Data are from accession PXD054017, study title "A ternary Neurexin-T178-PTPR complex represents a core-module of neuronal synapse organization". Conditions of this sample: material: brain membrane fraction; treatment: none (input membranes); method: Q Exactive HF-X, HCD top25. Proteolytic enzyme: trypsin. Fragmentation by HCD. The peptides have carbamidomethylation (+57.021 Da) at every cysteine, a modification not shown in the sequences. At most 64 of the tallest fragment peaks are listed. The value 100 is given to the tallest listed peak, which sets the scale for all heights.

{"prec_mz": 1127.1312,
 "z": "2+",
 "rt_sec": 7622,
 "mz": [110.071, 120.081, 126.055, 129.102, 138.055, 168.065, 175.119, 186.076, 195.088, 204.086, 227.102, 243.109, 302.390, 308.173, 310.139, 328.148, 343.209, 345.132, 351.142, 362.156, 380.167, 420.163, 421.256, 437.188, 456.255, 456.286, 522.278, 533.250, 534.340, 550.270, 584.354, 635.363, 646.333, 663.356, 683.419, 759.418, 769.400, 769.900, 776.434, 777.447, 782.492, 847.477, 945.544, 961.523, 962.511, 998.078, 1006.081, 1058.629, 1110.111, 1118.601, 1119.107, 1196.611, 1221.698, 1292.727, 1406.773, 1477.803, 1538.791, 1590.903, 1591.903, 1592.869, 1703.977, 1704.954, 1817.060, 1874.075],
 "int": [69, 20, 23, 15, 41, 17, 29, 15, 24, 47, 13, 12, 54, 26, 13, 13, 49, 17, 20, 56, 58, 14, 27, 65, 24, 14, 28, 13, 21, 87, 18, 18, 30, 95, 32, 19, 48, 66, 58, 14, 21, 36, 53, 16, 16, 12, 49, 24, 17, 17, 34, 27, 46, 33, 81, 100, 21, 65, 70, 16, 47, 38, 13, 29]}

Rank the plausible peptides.
  NQHGLLLANAYIYVVQLPAR - 99%

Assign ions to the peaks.
y13 1477.803; b6 663.356; b5 550.270; y12 1406.773; y14 M+1 1591.903; imm(H) 110.071; y14 1590.903; b4 437.188; b3 380.167; b7 776.434; b3-H2O 362.156; y8 945.544; y3 343.209; y18^2+ 1006.081; y15 1703.977; y10 1221.698; y15 M+1 1704.954; b8 847.477; precursor-NH3^2+ M+1 1119.107; y11 1292.727; y6 683.419; b6-NH3 646.333; y1 175.119; y17 1874.075; a5 522.278; internal HGLL 421.256; internal HGL 308.173; y9 1058.629; internal HG 195.088; y7 782.492; b7-NH3 759.418; y5 584.354; a6 635.363; precursor-NH3^2+ 1118.601; b9 961.523; b9 M+1 962.511; y4 456.286; b4-NH3 420.163; b7 M+1 777.447; y16 1817.060; b5-NH3 533.250; b2 243.109

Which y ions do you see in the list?
y1, y3, y4, y5, y6, y7, y8, y9, y10, y11, y12, y13, y14, y15, y16, y17 and y18.

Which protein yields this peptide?
Neural cell adhesion molecule L1 (L1cam, P11627, Mus musculus), residues 407 to 426; number of other genes with the same peptide: 3.

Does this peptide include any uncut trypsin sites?
No site was missed.

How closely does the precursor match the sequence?
+2.2 ppm, based on a calculated m/z of 1127.1288.